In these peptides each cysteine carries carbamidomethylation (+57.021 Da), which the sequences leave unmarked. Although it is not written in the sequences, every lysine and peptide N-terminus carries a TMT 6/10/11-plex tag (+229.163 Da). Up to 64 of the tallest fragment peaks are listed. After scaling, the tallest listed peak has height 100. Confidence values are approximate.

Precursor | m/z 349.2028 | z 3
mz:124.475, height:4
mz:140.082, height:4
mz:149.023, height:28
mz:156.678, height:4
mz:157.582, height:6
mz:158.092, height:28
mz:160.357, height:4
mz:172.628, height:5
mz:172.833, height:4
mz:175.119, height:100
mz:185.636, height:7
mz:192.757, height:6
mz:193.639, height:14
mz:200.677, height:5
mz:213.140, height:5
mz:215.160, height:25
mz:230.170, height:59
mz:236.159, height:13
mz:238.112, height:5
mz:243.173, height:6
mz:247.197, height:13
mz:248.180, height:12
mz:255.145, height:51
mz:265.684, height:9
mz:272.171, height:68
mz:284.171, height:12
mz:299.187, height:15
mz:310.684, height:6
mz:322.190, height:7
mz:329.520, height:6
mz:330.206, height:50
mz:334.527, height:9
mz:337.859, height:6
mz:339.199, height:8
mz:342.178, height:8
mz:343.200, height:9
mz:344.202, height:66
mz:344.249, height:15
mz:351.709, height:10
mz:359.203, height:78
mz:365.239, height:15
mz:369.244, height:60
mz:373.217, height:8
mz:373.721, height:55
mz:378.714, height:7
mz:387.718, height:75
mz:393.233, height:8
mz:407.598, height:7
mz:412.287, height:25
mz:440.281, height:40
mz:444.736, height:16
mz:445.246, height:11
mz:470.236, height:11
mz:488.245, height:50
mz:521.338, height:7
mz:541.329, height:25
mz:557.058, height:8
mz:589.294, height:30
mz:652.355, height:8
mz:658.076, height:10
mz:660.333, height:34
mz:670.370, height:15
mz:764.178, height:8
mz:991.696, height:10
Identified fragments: 175.12 is y1; 272.17 is y2; 359.20 is y3; 488.25 is y4; 589.29 is y5; 660.33 is y6; 193.64 is b1^2; 344.20 is b4^2; 387.72 is b5^2; 158.09 is y1-NH3; 255.15 is y2-NH3; 342.18 is y3-NH3; 470.24 is y4-H2O; 440.28 is b2-NH3; 541.33 is b3-NH3; 670.37 is b4-NH3; 378.71 is b5-H2O^2; 343.20 is precursor-H2O^3; 230.17 is cleaved tag
First choice: RATESPR, probability 99%
Modifications: only the fixed ones
Molecular formula: C40[13C]4H77N14[15N]O14
Theoretical neutral mass: 1044.5879 Da
Precursor mass error: -1.3 ppm
Cleavages seen: 6 of 6
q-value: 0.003
Organism: Homo sapiens
Order not fixed by the main ion series: none

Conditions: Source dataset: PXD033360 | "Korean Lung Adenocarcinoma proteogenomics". organism=Homo sapiens. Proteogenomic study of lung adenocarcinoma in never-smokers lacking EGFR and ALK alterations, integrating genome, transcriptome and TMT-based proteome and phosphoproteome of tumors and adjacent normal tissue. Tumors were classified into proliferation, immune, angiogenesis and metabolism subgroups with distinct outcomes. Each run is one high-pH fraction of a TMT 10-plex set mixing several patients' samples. Sample details: material: lung tissue; clinical group: never-smoker lung adenocarcinoma without EGFR or ALK alteration; extract: tryptic peptides, high-pH reversed-phase fraction, global proteome; fraction: 15. The protein sample was treated with trypsin for digestion. Instrument: Q Exactive, HCD.